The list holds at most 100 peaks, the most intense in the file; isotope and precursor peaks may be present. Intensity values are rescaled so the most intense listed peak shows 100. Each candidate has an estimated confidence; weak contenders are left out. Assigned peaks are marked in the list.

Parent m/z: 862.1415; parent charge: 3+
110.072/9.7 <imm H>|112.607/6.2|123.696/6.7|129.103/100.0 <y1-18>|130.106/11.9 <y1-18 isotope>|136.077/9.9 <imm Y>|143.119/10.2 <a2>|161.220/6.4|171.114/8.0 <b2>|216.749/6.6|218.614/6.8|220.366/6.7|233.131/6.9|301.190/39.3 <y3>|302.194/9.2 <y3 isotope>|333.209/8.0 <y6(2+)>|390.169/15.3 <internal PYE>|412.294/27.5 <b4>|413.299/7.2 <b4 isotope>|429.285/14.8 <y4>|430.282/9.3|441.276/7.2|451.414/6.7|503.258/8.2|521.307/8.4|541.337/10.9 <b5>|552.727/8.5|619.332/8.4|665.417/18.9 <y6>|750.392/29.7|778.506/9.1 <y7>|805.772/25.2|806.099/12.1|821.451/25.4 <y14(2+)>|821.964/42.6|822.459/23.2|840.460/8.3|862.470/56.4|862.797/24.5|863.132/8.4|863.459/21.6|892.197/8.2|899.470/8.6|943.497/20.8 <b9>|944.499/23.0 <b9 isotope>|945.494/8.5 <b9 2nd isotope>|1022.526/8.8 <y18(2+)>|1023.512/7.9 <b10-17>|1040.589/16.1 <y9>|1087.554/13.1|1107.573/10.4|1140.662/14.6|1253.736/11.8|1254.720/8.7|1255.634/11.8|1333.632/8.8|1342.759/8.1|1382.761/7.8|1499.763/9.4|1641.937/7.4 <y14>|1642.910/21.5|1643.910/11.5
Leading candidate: GLKIEMDGVPYEIVDFLHVKPGK
Chance of being right: 0.90
Modified residues: none
Error: +9.9 ppm
Matched intensity: 46%
Cleavages seen: 9 of 22
From protein: Elongation factor P (efp, A0A4V0YQX5)
Residues: 10-32

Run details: Conditions of this sample: material: cells; genotype: wild type; treatment: electron donor: ethanol; dose: 20 mM; medium: sulfate basal medium with cobalt and vitamin B12; time: mid-exponential phase. Enzymatic digestion was performed using trypsin. Fragmentation: HCD; instrument: Orbitrap Exploris 480.